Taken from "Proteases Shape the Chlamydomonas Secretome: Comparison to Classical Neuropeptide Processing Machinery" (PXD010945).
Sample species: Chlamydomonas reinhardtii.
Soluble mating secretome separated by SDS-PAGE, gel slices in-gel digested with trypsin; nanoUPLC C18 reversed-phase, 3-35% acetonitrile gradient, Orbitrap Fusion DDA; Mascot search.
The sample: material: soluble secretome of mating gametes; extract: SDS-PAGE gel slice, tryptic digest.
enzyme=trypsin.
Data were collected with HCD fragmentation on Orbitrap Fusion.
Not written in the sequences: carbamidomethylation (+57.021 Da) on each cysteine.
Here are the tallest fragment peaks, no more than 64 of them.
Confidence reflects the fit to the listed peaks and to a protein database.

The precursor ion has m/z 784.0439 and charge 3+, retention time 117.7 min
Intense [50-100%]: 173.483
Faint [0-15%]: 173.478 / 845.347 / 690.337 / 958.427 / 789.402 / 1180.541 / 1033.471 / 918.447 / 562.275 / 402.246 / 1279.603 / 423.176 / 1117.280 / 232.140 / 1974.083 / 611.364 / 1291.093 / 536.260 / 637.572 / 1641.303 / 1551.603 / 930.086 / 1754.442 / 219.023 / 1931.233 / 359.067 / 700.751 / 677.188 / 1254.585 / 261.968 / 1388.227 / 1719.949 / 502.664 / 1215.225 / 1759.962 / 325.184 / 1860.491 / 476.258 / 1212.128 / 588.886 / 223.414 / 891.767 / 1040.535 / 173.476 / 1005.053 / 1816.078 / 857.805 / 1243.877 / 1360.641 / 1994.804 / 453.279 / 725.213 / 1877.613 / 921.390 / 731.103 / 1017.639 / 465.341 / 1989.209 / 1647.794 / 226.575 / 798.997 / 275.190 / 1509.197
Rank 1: QLCDEAGALLVFDEVQCGLGR (confidence 0.99)
PTMs: only the fixed ones; Elemental formula: C99H160N28O34S2; Calculated mass: 2349.1093 Da; Explained intensity: 20%; Cleavages seen: 11 of 20; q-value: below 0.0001; Protein match: acetylornithine transaminase (ARG9, A8J933); Protein positions: 271-291; Taxon: Chlamydomonas reinhardtii; Observed mass: 2349.110 Da
Assigned peaks:
232.14,y2
402.25,y4
562.28,y5
690.34,y6
789.40,y7
845.35,b8
918.45,y8
958.43,b9
1033.47,y9
1180.54,y10
1279.60,y11